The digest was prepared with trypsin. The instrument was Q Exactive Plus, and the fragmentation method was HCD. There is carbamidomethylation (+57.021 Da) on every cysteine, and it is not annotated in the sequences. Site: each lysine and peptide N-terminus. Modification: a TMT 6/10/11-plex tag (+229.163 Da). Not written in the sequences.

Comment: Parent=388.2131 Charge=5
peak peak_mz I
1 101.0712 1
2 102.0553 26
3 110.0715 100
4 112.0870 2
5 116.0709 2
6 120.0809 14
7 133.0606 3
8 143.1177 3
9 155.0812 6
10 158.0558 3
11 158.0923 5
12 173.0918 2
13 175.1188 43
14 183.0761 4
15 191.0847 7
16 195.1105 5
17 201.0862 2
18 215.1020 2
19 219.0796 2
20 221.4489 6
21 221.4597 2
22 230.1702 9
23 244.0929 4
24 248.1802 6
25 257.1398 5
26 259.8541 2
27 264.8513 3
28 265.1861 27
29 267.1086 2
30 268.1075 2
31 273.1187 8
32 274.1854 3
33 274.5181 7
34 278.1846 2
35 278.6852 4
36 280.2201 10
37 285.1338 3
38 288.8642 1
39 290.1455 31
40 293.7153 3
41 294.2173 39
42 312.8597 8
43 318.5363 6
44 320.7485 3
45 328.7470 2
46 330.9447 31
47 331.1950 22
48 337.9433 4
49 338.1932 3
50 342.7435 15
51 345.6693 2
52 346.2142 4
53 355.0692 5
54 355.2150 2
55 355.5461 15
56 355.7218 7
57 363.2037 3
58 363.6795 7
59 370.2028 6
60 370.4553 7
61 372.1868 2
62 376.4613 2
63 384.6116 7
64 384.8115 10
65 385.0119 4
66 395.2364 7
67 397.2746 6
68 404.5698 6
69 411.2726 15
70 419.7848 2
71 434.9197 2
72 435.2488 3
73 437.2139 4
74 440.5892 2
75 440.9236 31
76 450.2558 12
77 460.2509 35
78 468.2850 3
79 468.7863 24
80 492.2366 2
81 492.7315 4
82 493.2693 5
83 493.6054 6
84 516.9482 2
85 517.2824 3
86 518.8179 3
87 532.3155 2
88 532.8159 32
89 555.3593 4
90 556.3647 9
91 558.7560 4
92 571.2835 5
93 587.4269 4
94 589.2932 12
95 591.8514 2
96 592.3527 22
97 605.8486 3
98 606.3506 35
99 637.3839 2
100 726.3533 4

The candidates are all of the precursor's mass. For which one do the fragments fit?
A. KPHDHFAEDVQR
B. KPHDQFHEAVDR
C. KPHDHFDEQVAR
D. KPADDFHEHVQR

KPHDQFHEAVDR, candidate B. The number of matched b and y ions is 10 for A, 23 for B, 9 for C and 4 for D.

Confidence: 0.99
Marked peaks: Q immonium at 101.07 | E immonium at 102.06 | H immonium at 110.07 | R-NH3 immonium at 112.09 | F immonium at 120.08 | y1-NH3 at 158.09 | internal-EA-CO at 173.09 | y1 at 175.12 | internal-EA-H2O at 183.08 | y3²⁺ at 195.11 | internal-EA at 201.09 | internal-VD at 215.10 | tag ion at 230.17 | internal-DQ at 244.09 | internal-FH-CO at 257.14 | internal-HE at 267.11 | y2-NH3 at 273.12 | b3³⁺ at 274.52 | internal-FH at 285.13 | y2 at 290.15 | b1²⁺ at 294.22 | b4³⁺ at 312.86 | b2²⁺ at 342.74 | b5³⁺ at 355.55 | y6²⁺ at 363.68 | y3-NH3 at 372.19 | p-H2O⁵⁺ at 384.61 | p-NH3⁵⁺ at 384.81 | p-NH3⁵⁺ isotope at 385.01 | b6³⁺ at 404.57 | b3²⁺ at 411.27 | y7²⁺ at 437.21 | b7³⁺ at 450.26 | y4 at 460.25 | b4²⁺ at 468.79 | y8-H2O²⁺ at 492.24 | y8-NH3²⁺ at 492.73 | b8³⁺ at 493.27 | b8³⁺ isotope at 493.61 | b9³⁺ at 516.95 | b9³⁺ isotope at 517.28 | b5²⁺ at 532.82 | y9²⁺ at 558.76 | y5-H2O at 571.28 | b1 at 587.43 | y5 at 589.29 | b6²⁺ at 606.35 | y6 at 726.35